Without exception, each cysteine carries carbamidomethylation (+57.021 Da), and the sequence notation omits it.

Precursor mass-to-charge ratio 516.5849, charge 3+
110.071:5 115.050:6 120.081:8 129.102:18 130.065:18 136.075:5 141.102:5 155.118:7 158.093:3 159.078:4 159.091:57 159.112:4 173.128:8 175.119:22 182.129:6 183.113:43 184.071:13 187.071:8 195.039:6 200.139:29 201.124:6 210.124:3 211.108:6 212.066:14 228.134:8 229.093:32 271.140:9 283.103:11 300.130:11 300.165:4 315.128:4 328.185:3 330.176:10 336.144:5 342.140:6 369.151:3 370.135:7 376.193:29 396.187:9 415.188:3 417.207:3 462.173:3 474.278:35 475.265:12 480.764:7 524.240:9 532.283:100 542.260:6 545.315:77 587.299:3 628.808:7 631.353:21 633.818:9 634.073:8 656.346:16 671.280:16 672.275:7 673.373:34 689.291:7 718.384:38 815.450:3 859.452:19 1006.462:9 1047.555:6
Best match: QVADQM(+15.99)WQAGK(+114.04)R
Chance of being right: 0.99
Modified residues: oxidation on M6 and a diglycine remnant of ubiquitin on K11 | Molecular formula: C64H102N22O21S | Monoisotopic mass: 1546.7311 Da | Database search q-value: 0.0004 | From protein: Protein YIPF3 (Yipf3, Q3UDR8) | Residues: 89-100 | Taxon: Mus musculus | Measured neutral mass: 1546.733 Da | Residues whose order the peaks leave open: Q1-V2, A3-Q5, G10-K11
Peak identities: 158.093 -> y1-NH3, 159.091 -> W immonium, 175.119 -> y1, 200.139 -> a2, 210.124 -> b2-H2O, 211.108 -> b2-NH3, 228.134 -> b2, 315.128 -> int ADQ, 396.187 -> b4-H2O, 474.278 -> y3, 524.240 -> b5-H2O, 542.260 -> b5, 545.315 -> y4, 656.346 -> y5-NH3, 671.280 -> b6-H2O, 673.373 -> y5, 689.291 -> b6, 859.452 -> y6

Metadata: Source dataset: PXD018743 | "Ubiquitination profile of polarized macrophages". Source organism: Mus musculus. The enzyme used for digestion was trypsin. These are HCD spectra acquired on Q Exactive.